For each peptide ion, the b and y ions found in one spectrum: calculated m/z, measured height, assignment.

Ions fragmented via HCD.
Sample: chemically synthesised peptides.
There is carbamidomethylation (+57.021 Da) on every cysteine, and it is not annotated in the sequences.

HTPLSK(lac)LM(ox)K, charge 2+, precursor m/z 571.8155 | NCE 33
* 147.11  10 y1
* 239.11  100 b2
* 294.15  9 y2
* 304.18  1 y4^2
* 407.23  6 y3
* 449.25  1 b4
* 452.76  5 y7^2
* 503.29  2 y8^2
* 607.35  3 y4
* 694.38  7 y5
* 736.40  4 b6
* 807.46  5 y6
* 849.48  3 b7
* 904.52  77 y7
* 996.52  1 b8
* 1005.56  8 y8

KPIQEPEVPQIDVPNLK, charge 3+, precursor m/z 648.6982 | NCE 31
* 147.11  59 y1
* 226.15  11 b2
* 260.20  22 y2
* 298.67  2 b5^2
* 339.24  2 b3
* 347.20  1 b6^2
* 374.24  2 y3
* 411.72  2 b7^2
* 467.30  5 b4
* 471.29  70 y4
* 512.30  66 y9^2
* 570.36  15 y5
* 573.81  2 b10^2
* 596.34  20 b5
* 626.35  1 y11^2
* 685.39  28 y6
* 798.47  39 y7
* 822.44  69 b7
* 842.95  2 b15^2
* 908.50  1 y16^2
* 921.50  100 b8
* 926.53  5 y8
* 1023.58  20 y9
* 1122.65  2 y10

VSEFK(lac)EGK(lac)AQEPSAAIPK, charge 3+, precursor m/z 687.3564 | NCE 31
* 147.11  54 y1
* 187.11  13 b2
* 244.17  98 y2
* 316.15  6 b3
* 342.21  51 y7^2
* 357.25  7 y3
* 406.73  1 y8^2
* 428.29  10 y4
* 463.22  15 b4
* 470.76  10 y9^2
* 499.32  7 y5
* 506.28  4 y10^2
* 525.26  11 b8^2
* 560.78  4 b9^2
* 586.36  12 y6
* 606.34  4 y11^2
* 634.85  1 y12^2
* 663.33  9 b5
* 683.41  100 y7
* 792.38  18 b6
* 799.43  2 y14^2
* 812.45  31 y8
* 849.40  7 b7
* 940.51  11 y9
* 1011.55  15 y10
* 1049.52  7 b8
* 1120.55  9 b9
* 1248.61  1 b10
* 1268.68  2 y12
* 1397.73  1 y13

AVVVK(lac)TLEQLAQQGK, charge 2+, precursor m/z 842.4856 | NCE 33
* 147.11  41 y1
* 171.11  6 b2
* 204.13  7 y2
* 270.18  100 b3
* 332.19  27 y3
* 369.25  48 b4
* 460.25  25 y4
* 531.29  53 y5
* 644.37  33 y6

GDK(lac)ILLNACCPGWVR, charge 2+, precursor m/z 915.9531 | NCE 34
* 175.12  47 y1
* 274.19  10 y2
* 373.17  100 b3
* 486.26  21 b4
* 517.29  5 y4
* 599.34  9 b5
* 614.34  23 y5
* 774.37  5 y6
* 1119.48  26 y9
* 1217.57  6 b10
* 1314.62  9 b11

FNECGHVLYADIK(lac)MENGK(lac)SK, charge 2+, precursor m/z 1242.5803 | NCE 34
* 147.11  10 y1
* 234.14  65 y2
* 262.12  37 b2
* 391.16  28 b3
* 434.26  47 y3
* 491.28  100 y4
* 605.33  92 y5
* 734.37  87 y6
* 865.41  66 y7
* 1065.52  73 y8
* 1178.61  39 y9
* 1293.64  31 y10
* 1364.67  36 y11
* 1527.74  50 y12
* 1640.82  46 y13

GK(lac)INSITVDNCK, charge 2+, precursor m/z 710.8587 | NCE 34
* 147.11  6 y1
* 258.14  100 b2
* 371.23  13 b3
* 485.27  2 b4
* 572.30  3 b5
* 685.39  1 b6

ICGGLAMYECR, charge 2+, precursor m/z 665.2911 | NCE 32
* 175.12  20 y1
* 274.12  26 b2
* 331.14  7 b3
* 335.15  28 y2
* 388.16  33 b4
* 415.17  1 y6^2
* 464.19  17 y3
* 627.26  26 y4
* 758.30  36 y5
* 829.33  60 y6
* 942.42  11 y7
* 999.44  10 y8
* 1056.46  100 y9
* 1155.46  1 b10
* 1216.49  20 y10

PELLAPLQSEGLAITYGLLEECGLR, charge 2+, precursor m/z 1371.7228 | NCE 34
* 175.12  34 y1
* 227.10  29 b2
* 340.19  100 b3
* 453.27  56 b4

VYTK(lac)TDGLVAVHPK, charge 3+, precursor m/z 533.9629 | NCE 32
* 147.11  63 y1
* 191.12  13 y3^2
* 244.17  56 y2
* 263.14  34 b2
* 276.17  7 y5^2
* 325.70  34 y6^2
* 364.19  14 b3
* 381.22  39 y3
* 468.27  1 y9^2
* 480.29  22 y4
* 525.28  10 b9^2
* 551.33  100 y5
* 618.85  1 y11^2
* 650.40  57 y6
* 669.37  6 y12^2
* 750.91  8 y13^2
* 763.48  3 y7
* 820.50  19 y8
* 837.40  12 b7
* 935.53  5 y9
* 950.48  3 b8
* 1036.58  35 y10